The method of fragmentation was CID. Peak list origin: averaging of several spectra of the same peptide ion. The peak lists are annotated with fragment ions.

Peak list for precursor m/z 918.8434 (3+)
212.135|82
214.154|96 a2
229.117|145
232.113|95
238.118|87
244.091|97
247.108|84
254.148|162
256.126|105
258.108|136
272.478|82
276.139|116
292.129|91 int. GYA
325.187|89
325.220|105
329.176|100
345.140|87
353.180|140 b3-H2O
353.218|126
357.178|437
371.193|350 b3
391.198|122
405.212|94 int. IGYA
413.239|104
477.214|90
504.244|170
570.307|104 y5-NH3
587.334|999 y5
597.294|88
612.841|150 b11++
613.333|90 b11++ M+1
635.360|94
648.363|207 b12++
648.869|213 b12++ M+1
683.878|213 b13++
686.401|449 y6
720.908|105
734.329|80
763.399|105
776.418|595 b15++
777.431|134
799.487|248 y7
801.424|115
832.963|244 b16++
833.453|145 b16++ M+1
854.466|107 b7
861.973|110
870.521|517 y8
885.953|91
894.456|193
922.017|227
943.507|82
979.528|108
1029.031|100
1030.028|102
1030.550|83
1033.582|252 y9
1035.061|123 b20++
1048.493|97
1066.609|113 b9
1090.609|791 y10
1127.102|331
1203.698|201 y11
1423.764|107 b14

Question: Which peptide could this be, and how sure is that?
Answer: [+42.0106]-AKEPMRVLVTGAAGQIGYALVPMIAR
Certainty: almost certain

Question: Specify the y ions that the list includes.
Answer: y5, y6, y7, y8, y9, y10 and y11.

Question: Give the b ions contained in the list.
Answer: b3, b7, b9, b11, b12, b13, b14, b15, b16 and b20.